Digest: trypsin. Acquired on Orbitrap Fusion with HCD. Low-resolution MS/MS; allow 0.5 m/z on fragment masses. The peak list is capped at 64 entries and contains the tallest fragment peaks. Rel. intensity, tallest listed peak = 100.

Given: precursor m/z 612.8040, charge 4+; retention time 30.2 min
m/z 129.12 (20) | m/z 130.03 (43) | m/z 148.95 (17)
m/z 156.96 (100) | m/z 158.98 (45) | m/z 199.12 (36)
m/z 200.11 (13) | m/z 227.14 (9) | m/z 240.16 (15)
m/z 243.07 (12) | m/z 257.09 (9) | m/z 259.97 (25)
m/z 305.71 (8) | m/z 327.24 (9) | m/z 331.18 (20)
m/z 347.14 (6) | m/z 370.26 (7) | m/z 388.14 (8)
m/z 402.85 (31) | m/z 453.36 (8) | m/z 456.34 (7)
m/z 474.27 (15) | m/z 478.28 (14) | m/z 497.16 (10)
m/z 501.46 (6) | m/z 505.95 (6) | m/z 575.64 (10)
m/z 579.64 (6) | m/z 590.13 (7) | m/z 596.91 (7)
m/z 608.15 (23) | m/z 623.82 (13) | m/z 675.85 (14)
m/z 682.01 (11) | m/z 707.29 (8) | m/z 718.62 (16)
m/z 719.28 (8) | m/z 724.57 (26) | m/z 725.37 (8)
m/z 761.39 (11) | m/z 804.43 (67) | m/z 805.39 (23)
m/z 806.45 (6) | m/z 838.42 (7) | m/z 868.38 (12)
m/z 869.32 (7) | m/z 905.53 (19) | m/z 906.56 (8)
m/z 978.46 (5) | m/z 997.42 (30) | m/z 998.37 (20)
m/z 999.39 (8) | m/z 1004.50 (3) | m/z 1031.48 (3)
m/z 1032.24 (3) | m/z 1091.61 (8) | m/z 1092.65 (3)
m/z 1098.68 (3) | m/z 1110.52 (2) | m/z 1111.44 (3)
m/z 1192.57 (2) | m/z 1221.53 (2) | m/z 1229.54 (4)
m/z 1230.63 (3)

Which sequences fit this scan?
* MQQQEQKEQAQWTPTKFPSK 0.99

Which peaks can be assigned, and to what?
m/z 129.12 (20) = y1-H2O | m/z 130.03 (43) = y1-NH3 | m/z 148.95 (17) = ?
m/z 156.96 (100) = ? | m/z 158.98 (45) = imm(W) | m/z 199.12 (36) = ?
m/z 200.11 (13) = ? | m/z 227.14 (9) = ? | m/z 240.16 (15) = ?
m/z 243.07 (12) = b2-NH3 | m/z 257.09 (9) = ? | m/z 259.97 (25) = b2
m/z 305.71 (8) = ? | m/z 327.24 (9) = ? | m/z 331.18 (20) = y3
m/z 347.14 (6) = ? | m/z 370.26 (7) = b3-H2O | m/z 388.14 (8) = b3
m/z 402.85 (31) = y7(2+) | m/z 453.36 (8) = y8(2+) | m/z 456.34 (7) = ?
m/z 474.27 (15) = ? | m/z 478.28 (14) = y4 | m/z 497.16 (10) = ?
m/z 501.46 (6) = ? | m/z 505.95 (6) = ? | m/z 575.64 (10) = ?
m/z 579.64 (6) = ? | m/z 590.13 (7) = ? | m/z 596.91 (7) = ?
m/z 608.15 (23) = ? | m/z 623.82 (13) = ? | m/z 675.85 (14) = ?
m/z 682.01 (11) = ? | m/z 707.29 (8) = y6 | m/z 718.62 (16) = ?
m/z 719.28 (8) = ? | m/z 724.57 (26) = ? | m/z 725.37 (8) = ?
m/z 761.39 (11) = ? | m/z 804.43 (67) = y7 | m/z 805.39 (23) = y7+i
m/z 806.45 (6) = ? | m/z 838.42 (7) = y14(2+) | m/z 868.38 (12) = ?
m/z 869.32 (7) = ? | m/z 905.53 (19) = y8 | m/z 906.56 (8) = y8+i
m/z 978.46 (5) = ? | m/z 997.42 (30) = ? | m/z 998.37 (20) = ?
m/z 999.39 (8) = ? | m/z 1004.50 (3) = ? | m/z 1031.48 (3) = y17(2+)
m/z 1032.24 (3) = ? | m/z 1091.61 (8) = y9 | m/z 1092.65 (3) = y9+i
m/z 1098.68 (3) = ? | m/z 1110.52 (2) = ? | m/z 1111.44 (3) = ?
m/z 1192.57 (2) = ? | m/z 1221.53 (2) = ? | m/z 1229.54 (4) = b10
m/z 1230.63 (3) = b10+i

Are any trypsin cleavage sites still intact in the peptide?
Yes: after K7 and K16 (2 in all).